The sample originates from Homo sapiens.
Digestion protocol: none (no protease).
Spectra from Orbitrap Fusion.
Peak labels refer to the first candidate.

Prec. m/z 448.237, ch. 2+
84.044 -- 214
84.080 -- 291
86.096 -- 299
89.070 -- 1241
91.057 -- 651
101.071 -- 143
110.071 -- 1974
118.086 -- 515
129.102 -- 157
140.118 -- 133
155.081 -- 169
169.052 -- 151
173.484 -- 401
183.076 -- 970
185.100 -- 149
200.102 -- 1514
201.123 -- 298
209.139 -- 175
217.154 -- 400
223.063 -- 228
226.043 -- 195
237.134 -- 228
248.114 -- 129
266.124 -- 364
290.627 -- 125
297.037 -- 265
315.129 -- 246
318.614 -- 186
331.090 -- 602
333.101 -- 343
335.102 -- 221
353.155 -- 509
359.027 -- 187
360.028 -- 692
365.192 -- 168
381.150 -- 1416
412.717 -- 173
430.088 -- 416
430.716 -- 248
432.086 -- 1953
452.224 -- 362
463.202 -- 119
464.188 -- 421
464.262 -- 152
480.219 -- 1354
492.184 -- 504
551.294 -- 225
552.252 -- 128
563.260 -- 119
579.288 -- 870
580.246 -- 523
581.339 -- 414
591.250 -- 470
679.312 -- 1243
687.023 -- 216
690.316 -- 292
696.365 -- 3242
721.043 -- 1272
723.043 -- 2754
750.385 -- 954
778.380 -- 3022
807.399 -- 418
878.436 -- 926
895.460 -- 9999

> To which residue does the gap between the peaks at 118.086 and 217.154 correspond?
The step is 99.068; valine (V) has residue mass 99.068 and matches it.

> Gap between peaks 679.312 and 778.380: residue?
A gap of 99.068 fits valine (V), residue mass 99.068.

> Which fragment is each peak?
y1 +V (118.086), y2 +V (217.154), y6 (581.339), y7 +D (696.365), y8^2 +Q (412.717), b2 +AQ (200.102), b3 +D (315.129), b6 +GAH (580.246), b6^2 (290.627), b7 +V (679.312), b8 +V (778.380), y8-17 (807.399), b2-17 (183.076), a6 (552.252), a8 (750.385), p (895.460), int GAH (266.124), int GAHV (365.192), int DGAH (381.150), immonium Q-17 (84.044), immonium Q (101.071), immonium H (110.071)

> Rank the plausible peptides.
AQDGAHVVV (confident)